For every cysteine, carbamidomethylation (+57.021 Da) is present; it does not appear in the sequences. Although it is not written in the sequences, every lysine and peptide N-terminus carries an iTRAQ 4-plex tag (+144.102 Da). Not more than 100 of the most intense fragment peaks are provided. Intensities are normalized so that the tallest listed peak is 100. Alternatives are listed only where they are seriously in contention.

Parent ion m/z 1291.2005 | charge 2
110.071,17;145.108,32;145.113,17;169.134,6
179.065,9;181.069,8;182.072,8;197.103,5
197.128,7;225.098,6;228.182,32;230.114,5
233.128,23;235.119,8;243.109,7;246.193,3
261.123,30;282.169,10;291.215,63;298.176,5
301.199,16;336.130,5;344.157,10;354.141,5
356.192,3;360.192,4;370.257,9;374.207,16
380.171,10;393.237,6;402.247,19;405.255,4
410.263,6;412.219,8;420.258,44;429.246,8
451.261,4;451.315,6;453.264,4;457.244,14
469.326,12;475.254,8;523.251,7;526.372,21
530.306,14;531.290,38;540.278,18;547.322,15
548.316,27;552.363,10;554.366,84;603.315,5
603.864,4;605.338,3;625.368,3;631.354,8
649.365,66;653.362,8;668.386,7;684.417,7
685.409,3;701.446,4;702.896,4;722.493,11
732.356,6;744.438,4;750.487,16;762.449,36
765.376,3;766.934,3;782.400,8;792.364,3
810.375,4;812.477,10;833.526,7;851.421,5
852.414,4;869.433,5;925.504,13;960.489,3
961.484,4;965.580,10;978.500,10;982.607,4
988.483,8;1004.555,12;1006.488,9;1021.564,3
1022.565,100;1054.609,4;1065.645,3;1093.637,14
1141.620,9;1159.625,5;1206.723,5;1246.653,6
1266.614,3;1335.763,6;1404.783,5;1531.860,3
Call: HKPVTNQIESHPYLTQEK (prob. 99%)
Elemental formula: C107[13C]9H185N30[15N]3O33
Explained intensity: 76%
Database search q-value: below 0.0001
Protein's organism: Mus musculus
Order not shown by the fragments: P3-V4, T5-N6
Fragment assignments:
H immonium	110.071
tag ion	145.108
int PV-CO	169.134
int SH-CO	197.103
int PV	197.128
int SH	225.098
int TQ	230.114
int PY-CO	233.128
int HP	235.119
int NQ	243.109
int PY	261.123
b1+	282.169
y1+	291.215
int PVT	298.176
int ESH-H2O	336.130
int TNQ	344.157
int ESH	354.141
int NQI	356.192
int KP	370.257
int PYL	374.207
y2-H2O+	402.247
int PVTN	412.219
y2+	420.258
int TNQI	457.244
int KPV	469.326
int PYLT	475.254
a2+	526.372
y3-H2O+	530.306
y3-NH3+	531.290
int PVTNQ	540.278
y3+	548.316
b2+	554.366
int PYLTQ	603.315
y4-H2O+	631.354
y4+	649.365
int PVTNQI	653.362
b9++	668.386
b10-H2O++	702.896
a4+	722.493
int PYLTQE	732.356
y5-H2O+	744.438
b4+	750.487
y5+	762.449
b5-H2O+	833.526
y6+	925.504
b6+	965.580
y7-H2O+	1004.555
y7+	1022.565
a7+	1065.645
b7+	1093.637
y8-H2O+	1141.620
y8+	1159.625
b8+	1206.723
y9+	1246.653
b9+	1335.763
b10-H2O+	1404.783

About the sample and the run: The sample was sourced from Mus musculus. Conditions of this sample: material: sperm; itraq mix: Cmtm4 knockout and wild type. Digestion was done with trypsin. Data acquired on Q Exactive.